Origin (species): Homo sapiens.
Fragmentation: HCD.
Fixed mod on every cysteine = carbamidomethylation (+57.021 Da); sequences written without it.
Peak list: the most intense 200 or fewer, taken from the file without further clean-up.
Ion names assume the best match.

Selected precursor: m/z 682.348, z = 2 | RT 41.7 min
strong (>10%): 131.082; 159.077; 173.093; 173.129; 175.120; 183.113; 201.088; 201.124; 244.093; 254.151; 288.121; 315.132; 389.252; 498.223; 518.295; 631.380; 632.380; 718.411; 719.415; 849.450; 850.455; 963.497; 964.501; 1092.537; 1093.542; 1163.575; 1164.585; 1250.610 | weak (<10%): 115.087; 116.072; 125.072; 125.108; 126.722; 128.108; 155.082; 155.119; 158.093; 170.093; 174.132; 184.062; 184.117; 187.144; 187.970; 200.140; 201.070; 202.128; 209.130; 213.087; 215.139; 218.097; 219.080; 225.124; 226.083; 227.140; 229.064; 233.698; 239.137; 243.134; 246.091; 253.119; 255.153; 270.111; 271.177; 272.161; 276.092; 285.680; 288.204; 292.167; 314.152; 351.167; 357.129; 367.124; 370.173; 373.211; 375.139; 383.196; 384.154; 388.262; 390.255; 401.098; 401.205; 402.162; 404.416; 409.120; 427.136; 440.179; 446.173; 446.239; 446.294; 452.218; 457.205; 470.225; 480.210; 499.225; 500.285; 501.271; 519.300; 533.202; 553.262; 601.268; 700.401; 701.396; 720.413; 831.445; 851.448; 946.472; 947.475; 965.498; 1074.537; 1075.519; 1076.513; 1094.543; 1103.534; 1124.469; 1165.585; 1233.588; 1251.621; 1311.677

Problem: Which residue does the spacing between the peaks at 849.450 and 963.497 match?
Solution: A gap of 114.047 fits asparagine (N), residue mass 114.043.

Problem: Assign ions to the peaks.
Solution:
175.120 y1 +R
288.204 y2 +L
389.252 y3 +T
518.295 y4 +E
631.380 y5 +L
718.411 y6 +S
849.450 y7 +M
963.497 y8 +N
1092.537 y9 +E
1163.575 y10 +A
1250.610 y11 +S
201.124 b2 +IS
272.161 b3 +A
401.205 b4 +E
158.093 y1-NH3
271.177 y2-NH3
500.285 y4-H2O
501.271 y4-NH3
700.401 y6-H2O
831.445 y7-H2O
946.472 y8-NH3
1074.537 y9-H2O
1075.519 y9-NH3
1233.588 y11-NH3
183.113 b2-H2O
254.151 b3-H2O
383.196 b4-H2O
498.223 b5-NH3
173.129 a2
373.211 a4
131.082 int SA-CO
159.077 int SA
173.093 int AE-CO
187.144 int TL-CO
201.070 int MS-H2O
201.088 int AE
215.139 int TL
218.097 int NM-CO
219.080 int MS
225.124 int LE-H2O
226.083 int EN-H2O
243.134 int LE
244.093 int EN
246.091 int NM
270.111 int SAE-H2O
288.121 int SAE
315.132 int AEN
402.162 int SAEN
446.173 int AENM
174.132 a2 isotope
184.117 b2-H2O isotope
202.128 b2 isotope
255.153 b3-H2O isotope
390.255 y3 isotope
499.225 b5-NH3 isotope
519.300 y4 isotope
632.380 y5 isotope
719.415 y6 isotope
720.413 y6 2nd isotope
850.455 y7 isotope
947.475 y8-NH3 isotope
964.501 y8 isotope
965.498 y8 2nd isotope
1076.513 y9-NH3 isotope
1093.542 y9 isotope
1094.543 y9 2nd isotope
1164.585 y10 isotope
1165.585 y10 2nd isotope
1251.621 y11 isotope

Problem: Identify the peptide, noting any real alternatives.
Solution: ISAENMSLETLR (confidence 99%)

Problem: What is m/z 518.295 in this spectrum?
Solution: Identity of m/z 518.295: y4 - the last 4 residues (ETLR), charge 1+.